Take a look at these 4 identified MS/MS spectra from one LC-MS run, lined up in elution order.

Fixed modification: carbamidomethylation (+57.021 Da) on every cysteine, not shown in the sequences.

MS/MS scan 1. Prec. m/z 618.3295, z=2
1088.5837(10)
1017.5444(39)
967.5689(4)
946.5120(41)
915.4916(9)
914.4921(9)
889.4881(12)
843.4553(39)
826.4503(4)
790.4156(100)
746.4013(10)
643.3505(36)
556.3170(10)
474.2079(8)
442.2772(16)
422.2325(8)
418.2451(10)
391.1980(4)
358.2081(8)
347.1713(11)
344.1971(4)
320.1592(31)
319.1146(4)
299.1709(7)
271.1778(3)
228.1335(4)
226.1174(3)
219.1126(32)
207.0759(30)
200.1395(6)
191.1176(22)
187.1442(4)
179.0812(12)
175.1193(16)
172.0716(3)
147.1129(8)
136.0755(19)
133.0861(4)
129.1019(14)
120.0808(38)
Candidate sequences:
#1 FAAGVFSNPAVR (confidence 99%)
Mass error: -1.1 ppm
Backbone bonds with an ion: 9 of 11
Order not shown by the fragments: P9-V11
What each peak is:
175.1193,y1
442.2772,y4
556.3170,y5
643.3505,y6
790.4156,y7
889.4881,y8
946.5120,y9
1017.5444,y10
1088.5837,y11
219.1126,b2
347.1713,b4
191.1176,a2
228.1335,int. AGV
299.1709,int. AAGV
391.1980,int. GVFS
120.0808,F immonium

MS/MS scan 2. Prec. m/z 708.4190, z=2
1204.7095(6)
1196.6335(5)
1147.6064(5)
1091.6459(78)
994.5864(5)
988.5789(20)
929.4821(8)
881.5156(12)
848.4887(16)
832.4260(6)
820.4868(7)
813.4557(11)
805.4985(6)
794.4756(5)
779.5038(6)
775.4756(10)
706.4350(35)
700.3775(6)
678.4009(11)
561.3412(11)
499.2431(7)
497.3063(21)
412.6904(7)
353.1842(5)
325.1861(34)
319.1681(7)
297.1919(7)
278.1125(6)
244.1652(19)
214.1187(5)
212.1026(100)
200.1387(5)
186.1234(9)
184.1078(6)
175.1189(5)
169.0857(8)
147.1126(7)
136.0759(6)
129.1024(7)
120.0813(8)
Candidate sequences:
#1 PNIPLSSPLPGVPK (confidence 99%)
Mass error: +3.6 ppm
Backbone bonds with an ion: 8 of 13
Order not shown by the fragments: P1-N2, S7-L9, P10-V12
What each peak is:
147.1126,y1
244.1652,y2
497.3063,y5
794.4756,y8
881.5156,y9
994.5864,y10
1091.6459,y11
212.1026,b2
325.1861,b3
129.1024,y1-H2O
184.1078,a2
297.1919,a3
561.3412,int. PLPGVP

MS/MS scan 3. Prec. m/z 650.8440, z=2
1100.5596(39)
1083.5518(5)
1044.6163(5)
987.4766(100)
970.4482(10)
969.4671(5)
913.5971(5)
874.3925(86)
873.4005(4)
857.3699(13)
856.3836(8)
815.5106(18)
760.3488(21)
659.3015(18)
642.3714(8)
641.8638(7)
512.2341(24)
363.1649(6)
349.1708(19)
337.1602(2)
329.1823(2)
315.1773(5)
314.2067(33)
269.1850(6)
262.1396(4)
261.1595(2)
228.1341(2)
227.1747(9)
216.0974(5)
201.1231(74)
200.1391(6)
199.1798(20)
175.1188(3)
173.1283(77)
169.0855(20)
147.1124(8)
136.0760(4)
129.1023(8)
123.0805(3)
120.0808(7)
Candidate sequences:
#1 SLIINTFYSN[+0.9840]K (confidence 99%)
Mass error: +1.8 ppm
Backbone bonds with an ion: 9 of 10
Order not shown by the fragments: S1-L2
What each peak is:
147.1124,y1
262.1396,y2
349.1708,y3
512.2341,y4
659.3015,y5
760.3488,y6
874.3925,y7
987.4766,y8
1100.5596,y9
201.1231,b2
314.2067,b3
129.1023,y1-H2O
856.3836,y7-H2O
857.3699,y7-NH3
969.4671,y8-H2O
970.4482,y8-NH3
173.1283,a2
199.1798,int. LI-CO
200.1391,int. IN-CO
216.0974,int. NT
227.1747,int. LI
228.1341,int. IN
329.1823,int. INT
363.1649,int. NTF
120.0808,F immonium
136.0760,Y immonium

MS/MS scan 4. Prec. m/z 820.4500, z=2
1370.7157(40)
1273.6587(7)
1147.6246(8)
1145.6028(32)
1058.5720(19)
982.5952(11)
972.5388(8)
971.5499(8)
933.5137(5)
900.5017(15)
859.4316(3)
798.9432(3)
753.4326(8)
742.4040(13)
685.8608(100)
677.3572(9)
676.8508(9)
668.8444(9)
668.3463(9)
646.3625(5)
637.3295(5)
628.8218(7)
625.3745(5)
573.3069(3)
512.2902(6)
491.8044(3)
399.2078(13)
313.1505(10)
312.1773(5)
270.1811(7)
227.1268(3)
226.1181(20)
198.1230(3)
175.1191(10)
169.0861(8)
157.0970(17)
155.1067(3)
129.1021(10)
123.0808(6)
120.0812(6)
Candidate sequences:
#1 [+43.0058]-LLPQSSAFQLLSHR (confidence 99%)
Mass error: +0.8 ppm
Backbone bonds with an ion: 13 of 13
Order not shown by the fragments: none
What each peak is:
175.1191,y1
312.1773,y2
399.2078,y3
512.2902,y4
625.3745,y5
753.4326,y6
900.5017,y7
971.5499,y8
1058.5720,y9
1145.6028,y10
573.3069,y10^2+
1273.6587,y11
637.3295,y11^2+
1370.7157,y12
685.8608,y12^2+
742.4040,y13^2+
157.0970,b1
270.1811,b2
628.8218,y11-NH3^2+
676.8508,y12-H2O^2+
677.3572,y12-NH3^2+
129.1021,a1
198.1230,int. PQ-CO
226.1181,int. PQ
313.1505,int. PQS
120.0812,F immonium

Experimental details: This one is from Homo sapiens. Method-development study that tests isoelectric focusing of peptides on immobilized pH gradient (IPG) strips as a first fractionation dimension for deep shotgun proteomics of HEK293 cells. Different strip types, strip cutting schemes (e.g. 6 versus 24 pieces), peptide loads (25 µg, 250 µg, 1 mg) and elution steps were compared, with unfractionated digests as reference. Sample details: run type: fraction series; strain: HEK293; material: cells; fraction: 18. These are HCD spectra.